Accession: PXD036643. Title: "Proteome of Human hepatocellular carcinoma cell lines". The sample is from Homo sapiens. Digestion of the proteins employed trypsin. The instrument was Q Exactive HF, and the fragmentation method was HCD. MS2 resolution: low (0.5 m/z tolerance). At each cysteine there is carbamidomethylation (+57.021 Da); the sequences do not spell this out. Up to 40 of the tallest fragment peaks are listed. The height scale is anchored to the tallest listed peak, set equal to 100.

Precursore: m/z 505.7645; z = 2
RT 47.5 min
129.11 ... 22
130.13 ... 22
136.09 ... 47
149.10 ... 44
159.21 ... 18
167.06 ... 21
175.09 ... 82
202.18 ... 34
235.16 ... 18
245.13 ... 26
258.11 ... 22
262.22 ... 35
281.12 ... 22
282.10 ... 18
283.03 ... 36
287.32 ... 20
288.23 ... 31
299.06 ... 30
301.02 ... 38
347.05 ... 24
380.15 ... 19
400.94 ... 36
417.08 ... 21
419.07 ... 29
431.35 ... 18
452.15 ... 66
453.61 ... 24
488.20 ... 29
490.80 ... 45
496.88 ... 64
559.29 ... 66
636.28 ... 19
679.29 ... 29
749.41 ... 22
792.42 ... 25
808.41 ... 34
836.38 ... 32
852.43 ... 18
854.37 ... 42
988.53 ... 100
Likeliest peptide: SNIDALLSR with a sodium ion in place of a proton (+21.982 Da); the site is not settled (80%)
Identified fragments:
- 175.09: y1
- 262.22: y2
- 488.20: y4
- 559.29: y5
- 202.18: b2
- 452.15: b4
- 636.28: b6
- 749.41: b7
- 836.38: b8
- 679.29: y6-NH3
- 792.42: y7-NH3
- 245.13: y2-NH3 or y4 2+
- 496.88: prec-H2O 2+